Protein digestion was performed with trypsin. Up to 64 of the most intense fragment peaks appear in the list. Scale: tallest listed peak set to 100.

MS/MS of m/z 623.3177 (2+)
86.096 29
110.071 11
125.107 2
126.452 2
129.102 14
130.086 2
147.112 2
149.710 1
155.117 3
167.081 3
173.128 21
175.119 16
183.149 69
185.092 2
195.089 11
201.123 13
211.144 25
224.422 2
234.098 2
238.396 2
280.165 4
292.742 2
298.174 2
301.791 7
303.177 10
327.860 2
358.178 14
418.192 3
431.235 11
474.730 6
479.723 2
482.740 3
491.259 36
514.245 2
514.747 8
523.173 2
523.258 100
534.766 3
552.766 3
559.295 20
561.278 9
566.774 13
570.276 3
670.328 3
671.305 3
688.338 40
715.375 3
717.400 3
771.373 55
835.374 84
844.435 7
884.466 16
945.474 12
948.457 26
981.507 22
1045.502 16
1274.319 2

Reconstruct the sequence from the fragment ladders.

Precursor (2+) at m/z 623.3177: neutral mass 1244.621 Da.

From the C-terminus, the y series, with water plus one proton (19.018) as its origin:
y1 175.119: +156.101 = R
y2 303.177: +128.058 = Q
y3 431.235: +128.058 = Q
y4 559.295: +128.060 = Q
y5 688.338: +129.043 = E
y6 835.374: +147.036 = M(+15.99)
y7 948.457: +113.083 = L/I
y8 1045.502: +97.045 = P
Mass difference, last y ion to MH+: 200.13 = tentatively L/I + S, or T + V, order unknown

Starting from a proton (1.007), the b series reads from the N-terminus:
b2 201.123: +200.116 = tentatively L/I + S, or T + V, order unknown
b3 298.174: +97.051 = P

Putting the steps together: <200.116>PLM(+15.99)EQQQR. This is not a full sequence. L stands for leucine or isoleucine, which have the same mass.

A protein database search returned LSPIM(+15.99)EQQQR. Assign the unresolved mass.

The gap of 200.116 is LS, calculated 200.116.
Total: 1244.618 Da calculated, 1244.621 Da from the precursor.

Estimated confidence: near certain, 99%
Assigned peaks: 86.096 -> imm. L/I, 167.081 -> int(SP-H2O), 173.128 -> a2, 175.119 -> y1, 183.149 -> int(PI-CO), 185.092 -> int(SP), 201.123 -> b2, 211.144 -> int(PI), 280.165 -> b3-H2O, 298.174 -> b3, 303.177 -> y2, 358.178 -> int(PIM(+15.99)), 418.192 -> y6++, 431.235 -> y3, 474.730 -> y7++, 491.259 -> y8-CH4SO++, 514.747 -> y8-NH3++, 523.258 -> y8++, 559.295 -> y4, 566.774 -> y9++, 670.328 -> y5-H2O, 671.305 -> y5-NH3, 688.338 -> y5, 771.373 -> y6-CH4SO, 835.374 -> y6, 948.457 -> y7, 981.507 -> y8-CH4SO, 1045.502 -> y8